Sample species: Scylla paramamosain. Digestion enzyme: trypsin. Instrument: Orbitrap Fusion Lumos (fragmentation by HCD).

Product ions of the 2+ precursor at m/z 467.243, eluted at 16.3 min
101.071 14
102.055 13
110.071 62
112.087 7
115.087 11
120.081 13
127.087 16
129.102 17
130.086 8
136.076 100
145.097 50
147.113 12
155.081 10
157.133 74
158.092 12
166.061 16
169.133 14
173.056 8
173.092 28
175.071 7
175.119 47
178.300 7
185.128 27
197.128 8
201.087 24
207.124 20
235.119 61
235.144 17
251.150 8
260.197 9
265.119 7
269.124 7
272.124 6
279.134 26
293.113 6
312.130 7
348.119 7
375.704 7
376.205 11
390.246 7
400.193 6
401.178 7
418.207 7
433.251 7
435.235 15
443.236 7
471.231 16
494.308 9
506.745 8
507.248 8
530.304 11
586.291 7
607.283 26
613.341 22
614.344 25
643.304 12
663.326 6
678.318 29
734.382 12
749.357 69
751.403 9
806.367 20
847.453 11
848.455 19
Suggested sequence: AIAAGDRPY
Confidence: very high
PTMs: none
Chemical formula: C41H64N12O13
Calculated mass: 932.4716 Da
Matched intensity: 33%
Bonds covered: 5 of 8
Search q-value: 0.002
Measured neutral mass: 932.471 Da
Fragment ions: imm. R-17 (112.09), imm. Y (136.08), a2 (157.13), b2 (185.13), y2 (279.13), int. AGDR (400.19), y3-17 (418.21), y3 (435.24), y5 (607.28), y6 (678.32), y7 (749.36)